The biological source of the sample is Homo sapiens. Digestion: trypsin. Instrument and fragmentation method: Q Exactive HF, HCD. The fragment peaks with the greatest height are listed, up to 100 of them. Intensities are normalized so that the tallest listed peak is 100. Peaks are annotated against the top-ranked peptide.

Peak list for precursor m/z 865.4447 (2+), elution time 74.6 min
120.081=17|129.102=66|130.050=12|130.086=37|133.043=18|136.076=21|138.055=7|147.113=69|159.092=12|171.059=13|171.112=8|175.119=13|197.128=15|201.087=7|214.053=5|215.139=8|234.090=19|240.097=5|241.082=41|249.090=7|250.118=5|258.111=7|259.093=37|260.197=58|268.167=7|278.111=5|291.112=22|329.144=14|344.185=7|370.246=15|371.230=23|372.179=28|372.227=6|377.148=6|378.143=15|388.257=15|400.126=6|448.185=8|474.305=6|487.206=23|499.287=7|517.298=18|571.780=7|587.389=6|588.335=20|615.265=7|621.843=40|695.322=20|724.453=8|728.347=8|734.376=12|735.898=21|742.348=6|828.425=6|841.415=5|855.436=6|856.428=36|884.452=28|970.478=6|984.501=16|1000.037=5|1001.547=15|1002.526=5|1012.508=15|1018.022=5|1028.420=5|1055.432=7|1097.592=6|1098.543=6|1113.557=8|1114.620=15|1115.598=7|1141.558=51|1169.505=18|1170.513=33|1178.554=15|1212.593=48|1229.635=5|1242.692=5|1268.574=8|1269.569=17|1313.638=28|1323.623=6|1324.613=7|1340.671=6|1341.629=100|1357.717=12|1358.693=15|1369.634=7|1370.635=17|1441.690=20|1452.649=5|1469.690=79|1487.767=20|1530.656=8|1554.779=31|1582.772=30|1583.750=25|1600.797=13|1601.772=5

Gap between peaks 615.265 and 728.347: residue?
It works out to 113.082, which fits leucine or isoleucine (L/I) (residue mass 113.084).

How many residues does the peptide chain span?
The peptide has 15 residues.

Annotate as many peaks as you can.
147.113 y1
260.197 y2
388.257 y3
1002.526 y9
1115.598 y10
1600.797 y14
259.093 b2
615.265 b5
728.347 b6
1583.750 b14
129.102 y1-H2O
130.086 y1-NH3
370.246 y3-H2O
371.230 y3-NH3
984.501 y9-H2O
1097.592 y10-H2O
241.082 b2-H2O
1324.613 b12-H2O
1452.649 b13-H2O
856.428 prec-H2O++

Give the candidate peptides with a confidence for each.
#1 EEEARLVESNNAQIK | 90%

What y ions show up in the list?
y1, y2, y3, y9, y10 and y14.

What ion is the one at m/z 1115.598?
That's y10 at m/z 1115.598, in other words the last 10 residues (LVESNNAQIK), charge 1+.

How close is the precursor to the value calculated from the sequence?
Referenced to the computed m/z of 865.4394, the error is +6.1 ppm.